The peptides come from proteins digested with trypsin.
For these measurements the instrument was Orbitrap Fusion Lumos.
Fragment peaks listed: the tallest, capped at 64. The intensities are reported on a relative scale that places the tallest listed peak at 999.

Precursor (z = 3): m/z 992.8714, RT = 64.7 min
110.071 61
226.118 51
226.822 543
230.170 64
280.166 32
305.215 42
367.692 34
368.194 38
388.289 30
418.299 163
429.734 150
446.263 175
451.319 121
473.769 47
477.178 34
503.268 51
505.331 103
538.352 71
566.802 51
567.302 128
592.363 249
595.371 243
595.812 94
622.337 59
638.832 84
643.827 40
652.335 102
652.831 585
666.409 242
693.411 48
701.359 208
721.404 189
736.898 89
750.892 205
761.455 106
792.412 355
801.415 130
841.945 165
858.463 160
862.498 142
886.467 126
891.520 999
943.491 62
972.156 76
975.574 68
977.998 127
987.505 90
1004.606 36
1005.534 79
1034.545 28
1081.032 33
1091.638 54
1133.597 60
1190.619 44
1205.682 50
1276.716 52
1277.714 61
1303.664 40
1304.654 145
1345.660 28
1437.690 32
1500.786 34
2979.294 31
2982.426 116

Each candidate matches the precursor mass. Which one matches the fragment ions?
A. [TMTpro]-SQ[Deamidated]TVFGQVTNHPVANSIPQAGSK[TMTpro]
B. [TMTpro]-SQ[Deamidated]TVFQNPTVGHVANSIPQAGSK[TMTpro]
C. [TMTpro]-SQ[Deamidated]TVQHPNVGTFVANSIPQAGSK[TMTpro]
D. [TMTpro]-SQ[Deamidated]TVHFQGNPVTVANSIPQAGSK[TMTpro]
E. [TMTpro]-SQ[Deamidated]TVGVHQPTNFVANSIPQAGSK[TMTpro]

The answer is D, [TMTpro]-SQ[Deamidated]TVHFQGNPVTVANSIPQAGSK[TMTpro].

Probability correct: 95%
Interpreted peaks:
ion	m/z
y6	891.520
b9++	652.831
b12-H2O++	792.412
y3	595.371
y4	666.409
b10++	701.359
b11++	750.892
b4	721.404
y6++	446.263
b13-H2O++	841.945
b5	858.463
b5++	429.734
b9	1304.654
b12++	801.415
b7++	567.302
b16-H2O++	977.998
b14++	886.467
y1	451.319
b8++	595.812
b6	1005.534
y2	538.352
b15++	943.491
H immonium	110.071
y10 13C	1277.714
b7	1133.597
b3	622.337
y8	1091.638
y10	1276.716
int. PQ	226.118
b6++	503.268
y9	1205.682
a4	693.411
b8	1190.619
cleaved tag	305.215
b9-H2O++	643.827
int. GNPV	368.194
y7	1004.606
b11	1500.786
b17-H2O++	1034.545